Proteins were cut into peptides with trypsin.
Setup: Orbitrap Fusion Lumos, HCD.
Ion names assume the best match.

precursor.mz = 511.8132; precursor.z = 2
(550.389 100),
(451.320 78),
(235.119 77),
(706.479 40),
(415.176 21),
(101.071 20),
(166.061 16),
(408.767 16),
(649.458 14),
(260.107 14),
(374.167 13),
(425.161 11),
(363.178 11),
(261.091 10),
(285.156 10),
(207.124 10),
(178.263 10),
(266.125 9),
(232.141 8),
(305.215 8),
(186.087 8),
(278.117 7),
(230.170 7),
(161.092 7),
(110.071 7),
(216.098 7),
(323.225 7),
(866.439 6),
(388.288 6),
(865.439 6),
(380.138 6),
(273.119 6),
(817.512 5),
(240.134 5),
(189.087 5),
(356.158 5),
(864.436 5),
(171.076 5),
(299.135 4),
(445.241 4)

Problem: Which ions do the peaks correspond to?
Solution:
  101.071 immonium Q
  161.092 a2+
  171.076 b2-H2O+
  186.087 int. QG
  189.087 b2+
  216.098 int. SQ
  273.119 int. SQG
  285.156 int. QGV
  299.135 b3-H2O+
  305.215 tag ion
  356.158 b4-H2O+
  374.167 b4+
  451.320 y1+
  550.389 y2+
  649.458 y3+
  706.479 y4+
  817.512 y5-NH3+

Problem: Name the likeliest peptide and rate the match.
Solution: {"TSQGVVK[TMTpro]": "very high, 99%"}